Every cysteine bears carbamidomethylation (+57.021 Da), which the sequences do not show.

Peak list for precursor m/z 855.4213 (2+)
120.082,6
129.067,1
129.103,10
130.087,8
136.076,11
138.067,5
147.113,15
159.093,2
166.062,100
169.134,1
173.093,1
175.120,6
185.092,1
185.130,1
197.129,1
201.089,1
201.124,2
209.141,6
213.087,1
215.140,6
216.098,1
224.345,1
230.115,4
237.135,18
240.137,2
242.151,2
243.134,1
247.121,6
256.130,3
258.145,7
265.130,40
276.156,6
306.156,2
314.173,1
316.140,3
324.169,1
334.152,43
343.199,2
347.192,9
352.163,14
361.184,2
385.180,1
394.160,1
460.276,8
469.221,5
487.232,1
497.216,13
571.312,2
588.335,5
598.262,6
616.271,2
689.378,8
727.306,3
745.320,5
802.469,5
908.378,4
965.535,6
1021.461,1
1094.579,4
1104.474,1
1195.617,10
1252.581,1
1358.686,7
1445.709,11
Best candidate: [Formyl]-HVSYTEYLTQLAEK
Match probability: 90%
Mods: formylation on the N-terminus | Formula: C77H116N18O26 | Theoretical neutral mass: 1708.8308 Da | Mass error: -1.6 ppm | Explained intensity: 89% | Source protein: Hyaluronan/mRNA-binding protein domain-containing protein (SMACR_05296, A0A8S8ZNC7) | Order not fixed by the main ion series: none
Fragment ions: y1-18 at 129.103, y1-17 at 130.087, imm. Y at 136.076, a1 at 138.067, y1 at 147.113, b1 at 166.062, int. AE-28 at 173.093, int. LA at 185.130, int. LT-18 at 197.129, int. AE at 201.089, int. LT at 215.140, int. TQ at 230.115, a2 at 237.135, int. QL at 242.151, b2-18 at 247.121, y2-18 at 258.145, b2 at 265.130, y2 at 276.156, int. LAE at 314.173, a3 at 324.169, b3-18 at 334.152, int. LTQ at 343.199, y3 at 347.192, b3 at 352.163, int. YTE at 394.160, y4 at 460.276, b4-18 at 497.216, y5-17 at 571.312, y5 at 588.335, b5-18 at 598.262, b5 at 616.271, y6 at 689.378, b6-18 at 727.306, b6 at 745.320, y7 at 802.469, b7 at 908.378, y8 at 965.535, b8 at 1021.461, y9 at 1094.579, y10 at 1195.617, y11 at 1358.686, y12 at 1445.709

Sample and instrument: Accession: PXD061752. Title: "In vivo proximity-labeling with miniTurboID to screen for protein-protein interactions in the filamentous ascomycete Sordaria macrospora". Source species: Sordaria macrospora. The digest was prepared with trypsin. The peptides were measured on Q Exactive HF. The software merged each recognised isotope cluster into one peak at charge 1.